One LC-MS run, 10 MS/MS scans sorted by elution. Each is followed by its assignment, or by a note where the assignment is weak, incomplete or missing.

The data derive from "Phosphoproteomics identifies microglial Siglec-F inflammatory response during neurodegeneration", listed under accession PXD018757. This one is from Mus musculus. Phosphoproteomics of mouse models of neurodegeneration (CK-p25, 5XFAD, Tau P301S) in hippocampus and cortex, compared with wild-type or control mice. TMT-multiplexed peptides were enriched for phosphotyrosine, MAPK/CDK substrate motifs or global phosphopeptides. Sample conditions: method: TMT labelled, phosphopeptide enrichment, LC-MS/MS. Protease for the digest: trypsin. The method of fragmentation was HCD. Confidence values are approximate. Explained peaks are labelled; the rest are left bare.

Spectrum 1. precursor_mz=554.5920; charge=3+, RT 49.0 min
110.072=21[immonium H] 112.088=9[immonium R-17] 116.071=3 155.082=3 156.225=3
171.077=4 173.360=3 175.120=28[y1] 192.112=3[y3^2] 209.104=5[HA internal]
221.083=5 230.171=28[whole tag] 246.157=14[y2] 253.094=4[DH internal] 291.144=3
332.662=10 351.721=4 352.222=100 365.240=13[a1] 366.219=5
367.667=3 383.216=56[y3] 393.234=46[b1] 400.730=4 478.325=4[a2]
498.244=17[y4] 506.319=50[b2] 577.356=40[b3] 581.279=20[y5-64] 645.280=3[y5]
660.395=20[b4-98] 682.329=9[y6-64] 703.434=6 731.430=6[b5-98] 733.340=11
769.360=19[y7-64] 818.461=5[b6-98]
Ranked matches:
1) (+229.16)-YLAT(+79.97)ASTM(+15.99)DHAR: weak, 60%
2) (+229.16)-YLATAS(+79.97)TM(+15.99)DHAR: very weak, 30%
3) (+229.16)-YLATAST(+79.97)M(+15.99)DHAR: very weak, 5%

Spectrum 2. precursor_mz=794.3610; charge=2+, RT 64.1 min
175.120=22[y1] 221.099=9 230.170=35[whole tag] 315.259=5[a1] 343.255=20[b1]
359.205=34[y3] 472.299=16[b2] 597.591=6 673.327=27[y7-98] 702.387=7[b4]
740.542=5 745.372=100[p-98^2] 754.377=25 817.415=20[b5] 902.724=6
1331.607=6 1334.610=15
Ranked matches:
1) (+229.16)-LETEDTSGS(+79.97)PSR: moderate, 75%
2) (+229.16)-LETEDTS(+79.97)GSPSR: very weak, 15%
3) (+229.16)-LETEDT(+79.97)SGSPSR: very weak, 10%

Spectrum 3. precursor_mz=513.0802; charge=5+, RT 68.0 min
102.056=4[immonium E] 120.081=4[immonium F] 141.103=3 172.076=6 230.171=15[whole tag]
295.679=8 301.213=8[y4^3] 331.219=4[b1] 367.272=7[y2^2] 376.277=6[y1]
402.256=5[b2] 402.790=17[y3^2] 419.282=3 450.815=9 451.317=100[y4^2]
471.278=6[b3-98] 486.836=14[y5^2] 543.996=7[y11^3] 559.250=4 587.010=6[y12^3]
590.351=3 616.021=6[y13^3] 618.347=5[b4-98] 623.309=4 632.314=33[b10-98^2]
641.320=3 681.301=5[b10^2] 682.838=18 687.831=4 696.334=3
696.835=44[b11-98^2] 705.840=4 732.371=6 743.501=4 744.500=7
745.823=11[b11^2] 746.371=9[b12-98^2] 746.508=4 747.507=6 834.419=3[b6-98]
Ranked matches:
1) (+229.16)-TAS(+79.97)FSESRADEVAPAK(+229.16)K(+229.16): strong, 90%
2) (+229.16)-TASFS(+79.97)ESRADEVAPAK(+229.16)K(+229.16): very weak, 5%
PTMs: a TMT 6/10/11-plex tag on the N-terminus, phosphorylation on S3, a TMT 6/10/11-plex tag on K16 and a TMT 6/10/11-plex tag on K17 | Bond coverage: 12 of 16 | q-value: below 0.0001

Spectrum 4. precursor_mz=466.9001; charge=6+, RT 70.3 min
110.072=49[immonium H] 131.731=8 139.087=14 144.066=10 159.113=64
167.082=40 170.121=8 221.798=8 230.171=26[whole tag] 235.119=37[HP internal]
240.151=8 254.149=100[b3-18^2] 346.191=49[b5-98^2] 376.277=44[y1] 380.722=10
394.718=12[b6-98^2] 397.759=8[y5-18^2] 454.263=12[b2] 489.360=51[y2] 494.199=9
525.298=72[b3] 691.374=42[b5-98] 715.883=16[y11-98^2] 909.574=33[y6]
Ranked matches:
1) (+229.16)-HSAPS(+79.97)PPVSVGS(+79.97)EEHPHSVLK(+229.16): moderate, 80%
2) (+229.16)-HSAPS(+79.97)PPVS(+79.97)VGSEEHPHSVLK(+229.16): very weak, 5%
3) something else: very weak, 15%

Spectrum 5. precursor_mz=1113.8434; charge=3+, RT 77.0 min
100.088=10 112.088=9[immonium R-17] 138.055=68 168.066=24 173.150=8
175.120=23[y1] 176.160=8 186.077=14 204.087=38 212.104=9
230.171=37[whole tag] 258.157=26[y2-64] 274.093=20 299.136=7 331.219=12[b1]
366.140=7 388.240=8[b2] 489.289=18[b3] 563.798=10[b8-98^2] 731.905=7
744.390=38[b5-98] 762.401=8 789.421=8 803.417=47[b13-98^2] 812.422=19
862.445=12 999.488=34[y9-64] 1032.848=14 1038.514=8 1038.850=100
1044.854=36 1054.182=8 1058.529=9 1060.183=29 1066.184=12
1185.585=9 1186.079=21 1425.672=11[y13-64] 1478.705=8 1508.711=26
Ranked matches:
1) (+229.16)-TGTWS(+79.97)PERGPPIDM(+15.99)PNSQPNSQSVEM(+15.99)R: very weak, 30%
2) (+229.16)-TGTWSPERGPPIDM(+15.99)PNSQPNSQS(+79.97)VEM(+15.99)R: very weak, 25%
3) (+229.16)-TGTWSPERGPPIDM(+15.99)PNSQPNS(+79.97)QSVEM(+15.99)R: very weak, 25%
4) (+229.16)-TGTWSPERGPPIDM(+15.99)PNS(+79.97)QPNSQSVEM(+15.99)R: very weak, 5%

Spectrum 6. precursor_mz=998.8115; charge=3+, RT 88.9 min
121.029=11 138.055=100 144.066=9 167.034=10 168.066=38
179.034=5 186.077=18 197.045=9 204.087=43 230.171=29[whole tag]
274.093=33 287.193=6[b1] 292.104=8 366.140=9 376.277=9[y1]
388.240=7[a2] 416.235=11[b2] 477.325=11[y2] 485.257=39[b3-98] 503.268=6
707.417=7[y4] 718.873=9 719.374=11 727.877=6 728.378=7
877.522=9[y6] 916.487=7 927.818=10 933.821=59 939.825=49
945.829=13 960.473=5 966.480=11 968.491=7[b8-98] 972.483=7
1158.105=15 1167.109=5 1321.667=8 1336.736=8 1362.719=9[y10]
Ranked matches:
1) (+229.16)-GES(+79.97)PVTADVSRGS(+79.97)PEC(+57.02)VGLTETK(+229.16): weak, 50%
2) (+229.16)-GES(+79.97)PVTADVS(+79.97)RGSPEC(+57.02)VGLTETK(+229.16): very weak, 15%
3) (+229.16)-GESPVT(+79.97)ADVSRGS(+79.97)PEC(+57.02)VGLTETK(+229.16): very weak, 15%
4) (+229.16)-GESPVT(+79.97)ADVS(+79.97)RGSPEC(+57.02)VGLTETK(+229.16): very weak, 5%

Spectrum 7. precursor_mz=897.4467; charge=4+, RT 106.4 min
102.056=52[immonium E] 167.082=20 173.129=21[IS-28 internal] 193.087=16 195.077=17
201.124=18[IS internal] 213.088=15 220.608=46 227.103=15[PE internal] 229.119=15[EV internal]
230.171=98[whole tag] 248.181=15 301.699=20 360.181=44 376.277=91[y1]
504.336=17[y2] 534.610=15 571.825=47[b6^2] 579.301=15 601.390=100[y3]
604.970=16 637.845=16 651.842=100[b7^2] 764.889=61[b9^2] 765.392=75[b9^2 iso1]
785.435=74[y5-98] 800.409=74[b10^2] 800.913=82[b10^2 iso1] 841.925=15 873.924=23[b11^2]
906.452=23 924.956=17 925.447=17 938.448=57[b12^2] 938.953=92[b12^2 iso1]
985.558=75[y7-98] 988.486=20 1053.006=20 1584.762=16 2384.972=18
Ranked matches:
1) (+229.16)-EAPK(+229.16)EEC(+57.02)PEAM(+15.99)EVETSVISIDS(+79.97)PQK(+229.16): strong, 90%
PTMs: a TMT 6/10/11-plex tag on the N-terminus, a TMT 6/10/11-plex tag on K4, carbamidomethylation on C7, oxidation on M11, phosphorylation on S22 and a TMT 6/10/11-plex tag on K25 | Bond coverage: 9 of 24

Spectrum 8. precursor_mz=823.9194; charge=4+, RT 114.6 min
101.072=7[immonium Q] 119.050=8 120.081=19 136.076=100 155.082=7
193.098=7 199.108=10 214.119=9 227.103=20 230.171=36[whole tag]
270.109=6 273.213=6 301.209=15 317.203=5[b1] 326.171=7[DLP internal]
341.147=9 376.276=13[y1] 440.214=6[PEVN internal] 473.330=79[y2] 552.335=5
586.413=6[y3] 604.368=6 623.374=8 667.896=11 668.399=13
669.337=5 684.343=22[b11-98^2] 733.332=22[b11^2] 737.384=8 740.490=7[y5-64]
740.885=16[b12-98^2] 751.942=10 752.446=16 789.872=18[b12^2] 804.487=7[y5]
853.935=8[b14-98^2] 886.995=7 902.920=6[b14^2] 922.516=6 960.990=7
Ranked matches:
1) (+229.16)-SPRPSSVDS(+79.97)QDLPEVNVGDTVAM(+15.99)LPK(+229.16): very weak, 35%
2) (+229.16)-SPRPSS(+79.97)VDSQDLPEVNVGDTVAM(+15.99)LPK(+229.16): very weak, 30%
3) (+229.16)-SPRPS(+79.97)SVDSQDLPEVNVGDTVAM(+15.99)LPK(+229.16): very weak, 20%
4) something else: very weak, 15%

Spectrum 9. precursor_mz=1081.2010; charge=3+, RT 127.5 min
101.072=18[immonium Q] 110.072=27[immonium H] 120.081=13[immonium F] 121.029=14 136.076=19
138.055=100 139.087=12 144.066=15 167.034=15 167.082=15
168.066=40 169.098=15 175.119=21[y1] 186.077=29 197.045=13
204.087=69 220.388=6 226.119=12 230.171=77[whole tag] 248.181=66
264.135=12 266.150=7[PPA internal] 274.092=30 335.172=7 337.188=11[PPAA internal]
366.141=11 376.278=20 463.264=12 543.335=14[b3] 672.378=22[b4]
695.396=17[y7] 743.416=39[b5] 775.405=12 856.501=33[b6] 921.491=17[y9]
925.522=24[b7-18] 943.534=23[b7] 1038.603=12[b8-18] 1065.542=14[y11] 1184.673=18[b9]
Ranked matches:
1) (+229.16)-ALEEALSIQAS(+79.97)PSSPPAAFGSPEGVGGHLR: weak, 45%
2) (+229.16)-ALEEALSIQASPSS(+79.97)PPAAFGSPEGVGGHLR: very weak, 30%
3) (+229.16)-ALEEALSIQASPS(+79.97)SPPAAFGSPEGVGGHLR: very weak, 10%
4) something else: very weak, 15%

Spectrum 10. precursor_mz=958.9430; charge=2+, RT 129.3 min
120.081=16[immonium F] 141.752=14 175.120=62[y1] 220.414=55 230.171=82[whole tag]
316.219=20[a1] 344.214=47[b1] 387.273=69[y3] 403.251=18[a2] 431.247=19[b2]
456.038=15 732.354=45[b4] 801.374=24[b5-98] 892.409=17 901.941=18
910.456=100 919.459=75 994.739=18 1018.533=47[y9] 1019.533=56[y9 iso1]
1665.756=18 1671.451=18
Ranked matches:
1) (+229.16)-NSWDS(+79.97)PAFSNDVIR: strong, 90%
PTMs: a TMT 6/10/11-plex tag on the N-terminus and phosphorylation on S5 | Bond coverage: 6 of 13 | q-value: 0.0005